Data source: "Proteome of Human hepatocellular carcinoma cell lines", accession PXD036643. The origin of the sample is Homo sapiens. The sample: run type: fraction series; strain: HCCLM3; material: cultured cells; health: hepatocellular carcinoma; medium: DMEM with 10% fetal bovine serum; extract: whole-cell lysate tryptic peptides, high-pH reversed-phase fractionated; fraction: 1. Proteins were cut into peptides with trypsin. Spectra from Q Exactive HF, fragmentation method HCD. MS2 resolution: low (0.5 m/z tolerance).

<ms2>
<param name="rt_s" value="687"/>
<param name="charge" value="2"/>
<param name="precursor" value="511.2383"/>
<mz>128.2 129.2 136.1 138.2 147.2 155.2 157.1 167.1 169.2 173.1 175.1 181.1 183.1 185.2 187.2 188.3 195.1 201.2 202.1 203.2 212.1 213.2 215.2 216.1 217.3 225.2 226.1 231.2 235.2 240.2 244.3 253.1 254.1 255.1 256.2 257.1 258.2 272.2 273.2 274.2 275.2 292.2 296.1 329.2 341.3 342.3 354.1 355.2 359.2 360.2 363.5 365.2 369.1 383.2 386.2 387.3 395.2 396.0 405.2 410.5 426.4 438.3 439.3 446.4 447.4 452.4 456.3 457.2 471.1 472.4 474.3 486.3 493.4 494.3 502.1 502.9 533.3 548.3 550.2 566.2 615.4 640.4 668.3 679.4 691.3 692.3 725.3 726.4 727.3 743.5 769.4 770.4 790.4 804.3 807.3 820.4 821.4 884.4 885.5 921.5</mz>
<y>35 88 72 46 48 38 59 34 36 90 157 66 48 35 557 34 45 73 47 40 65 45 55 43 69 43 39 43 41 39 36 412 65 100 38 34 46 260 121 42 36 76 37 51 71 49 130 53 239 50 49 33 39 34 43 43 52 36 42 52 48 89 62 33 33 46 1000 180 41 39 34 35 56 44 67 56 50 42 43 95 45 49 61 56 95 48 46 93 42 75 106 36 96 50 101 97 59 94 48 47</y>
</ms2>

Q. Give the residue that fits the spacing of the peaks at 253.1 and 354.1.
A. A difference of 101.0 is observed; it matches threonine (T), residue mass 101.0.

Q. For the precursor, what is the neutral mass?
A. It comes to 1020.462 Da, via (m/z − 1.00728) × 2.

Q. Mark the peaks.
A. 157.1 -> y1-H2O, 175.1 -> y1, 225.2 -> a2, 253.1 -> b2, 255.1 -> y2-NH3, 272.2 -> y2, 354.1 -> b3, 359.2 -> y3, 360.2 -> y3 isotope, 438.3 -> y4-H2O, 456.3 -> y4, 457.2 -> y4 isotope, 548.3 -> b5-H2O, 566.2 -> b5, 668.3 -> y6, 769.4 -> y7, 770.4 -> y7 isotope, 884.4 -> y8, 885.5 -> y8 isotope

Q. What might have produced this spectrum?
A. HDTPDPSPR
Confidence in the match: 0.99
Could also be: nothing close